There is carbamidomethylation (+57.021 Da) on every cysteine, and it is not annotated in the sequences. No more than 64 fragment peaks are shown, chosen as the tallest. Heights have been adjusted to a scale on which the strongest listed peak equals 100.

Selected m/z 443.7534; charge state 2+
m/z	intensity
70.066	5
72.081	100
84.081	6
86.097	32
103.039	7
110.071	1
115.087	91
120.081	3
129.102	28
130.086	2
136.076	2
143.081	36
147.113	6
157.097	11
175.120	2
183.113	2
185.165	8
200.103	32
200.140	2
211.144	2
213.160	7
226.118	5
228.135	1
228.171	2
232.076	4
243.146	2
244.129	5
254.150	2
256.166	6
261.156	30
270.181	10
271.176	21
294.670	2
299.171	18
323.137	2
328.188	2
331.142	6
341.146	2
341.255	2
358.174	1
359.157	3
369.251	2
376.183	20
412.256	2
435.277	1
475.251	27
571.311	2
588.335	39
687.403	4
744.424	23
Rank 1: [+43.0058]-VGVLVDNK (confidence 90%)
Modified residues: carbamylation on the N-terminus
Chemical formula: C38H67N11O13
Matched intensity: 91%
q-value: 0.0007
Protein's organism: Nematostella vectensis
Peak identities:
70.066	5	?
72.081	100	immonium V
84.081	6	immonium K-NH3
86.097	32	immonium L/I
103.039	7	?
110.071	1	?
115.087	91	a1
120.081	3	?
129.102	28	y1-H2O
130.086	2	y1-NH3
136.076	2	?
143.081	36	b1
147.113	6	y1
157.097	11	internal-GV
175.120	2	?
183.113	2	?
185.165	8	internal-VL-CO
200.103	32	b2
200.140	2	?
211.144	2	?
213.160	7	internal-VL
226.118	5	?
228.135	1	?
228.171	2	?
232.076	4	?
243.146	2	y2-H2O
244.129	5	y2-NH3
254.150	2	?
256.166	6	?
261.156	30	y2
270.181	10	internal-GVL
271.176	21	a3
294.670	2	y5^2
299.171	18	b3
323.137	2	?
328.188	2	internal-LVD
331.142	6	?
341.146	2	?
341.255	2	?
358.174	1	y3-H2O
359.157	3	y3-NH3
369.251	2	internal-GVLV
376.183	20	y3
412.256	2	b4
435.277	1	?
475.251	27	y4
571.311	2	y5-NH3
588.335	39	y5
687.403	4	y6
744.424	23	y7

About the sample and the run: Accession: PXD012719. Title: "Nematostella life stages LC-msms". The sample originates from Nematostella vectensis. Protein cleavage by trypsin. Instrument for these spectra: Q Exactive. Note that fragments of known charge are reported as if singly charged.